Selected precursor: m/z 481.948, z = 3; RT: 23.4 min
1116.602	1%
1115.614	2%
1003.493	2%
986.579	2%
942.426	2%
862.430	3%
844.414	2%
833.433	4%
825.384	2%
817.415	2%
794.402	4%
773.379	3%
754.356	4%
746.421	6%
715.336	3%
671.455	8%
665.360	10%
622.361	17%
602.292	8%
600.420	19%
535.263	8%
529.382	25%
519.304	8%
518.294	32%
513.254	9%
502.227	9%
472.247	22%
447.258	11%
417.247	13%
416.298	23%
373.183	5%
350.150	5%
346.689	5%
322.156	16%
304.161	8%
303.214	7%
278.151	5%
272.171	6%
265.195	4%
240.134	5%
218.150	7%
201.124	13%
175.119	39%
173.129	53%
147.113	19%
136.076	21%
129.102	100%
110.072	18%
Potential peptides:
1) SIKENSNAAIIKR	almost certain, 99%
Mods: none | Explained intensity: 36% | Cleavages seen: 9 of 12 | From protein: General transcription factor IIH subunit 1 (Gtf2h1, Q9DBA9) | Order not fixed by the main ion series: S1-I2, N5-N7
Assignments:
173.129 a2
175.119 y1
201.124 b2
265.195 y4²⁺
303.214 y2
416.298 y3
529.382 y4
600.420 y5
622.361 y11²⁺
671.455 y6
773.379 b7
844.414 b8
986.579 y9
1115.614 y10

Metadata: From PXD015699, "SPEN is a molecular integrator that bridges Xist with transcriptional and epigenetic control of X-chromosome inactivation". Sample from Mus musculus. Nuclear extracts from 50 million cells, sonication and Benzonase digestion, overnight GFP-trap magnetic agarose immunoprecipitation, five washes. Sample conditions: material: nuclear extract; extract: GFP-trap immunoprecipitate. For digestion, trypsin was used. Instrument used: Q Exactive HF-X. Fragmentation used: HCD.